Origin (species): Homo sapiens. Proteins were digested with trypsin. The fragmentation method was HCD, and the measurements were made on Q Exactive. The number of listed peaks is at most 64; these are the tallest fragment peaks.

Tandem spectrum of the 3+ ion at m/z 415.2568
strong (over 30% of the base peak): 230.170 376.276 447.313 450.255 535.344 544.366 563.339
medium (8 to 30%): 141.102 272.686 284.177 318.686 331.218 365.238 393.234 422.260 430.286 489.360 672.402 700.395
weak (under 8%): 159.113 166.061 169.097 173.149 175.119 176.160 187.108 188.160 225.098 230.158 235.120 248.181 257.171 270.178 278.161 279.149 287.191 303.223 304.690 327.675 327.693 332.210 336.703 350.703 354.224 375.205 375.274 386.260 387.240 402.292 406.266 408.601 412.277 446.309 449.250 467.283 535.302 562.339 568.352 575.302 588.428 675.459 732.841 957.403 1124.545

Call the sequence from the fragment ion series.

The precursor appears at m/z 415.2568 with charge 3+; its neutral mass is 1242.749 Da.

y ions, from the C-terminus, starting at water plus a proton (19.018):
y1 376.276: +357.258 = K(+229.16)
y2 447.313: +71.037 = A
y3 544.366: +97.053 = P
The gap from the last y ion to the whole peptide (MH+) is 699.39, which corresponds to a stretch that the mass alone does not identify

We read the b series from the N-terminus, starting from a proton (1.007):
b1 393.234: +392.227 = Y with the terminal +229.16
b2 450.255: +57.021 = G
b3 563.339: +113.084 = L/I
b4 700.395: +137.056 = H
From the final b ion to the whole peptide (MH+ minus water): 525.35 = a stretch that the mass alone does not identify

The matching peptide is [TMT6plex]-YGIHPAK[TMT6plex]; 1242.749 Da is its calculated mass. Caveat: nothing in these steps tells L from I.

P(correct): 0.98
Labelled peaks:
376.276,y1
447.313,y2
544.366,y3
272.686,y3(2+)
393.234,b1
450.255,b2
563.339,b3
700.395,b4
350.703,b4(2+)
430.286,y2-17
365.238,a1
422.260,a2
535.344,a3
672.402,a4
141.102,PA-28 internal
169.097,PA internal
235.120,HP internal
230.170,whole tag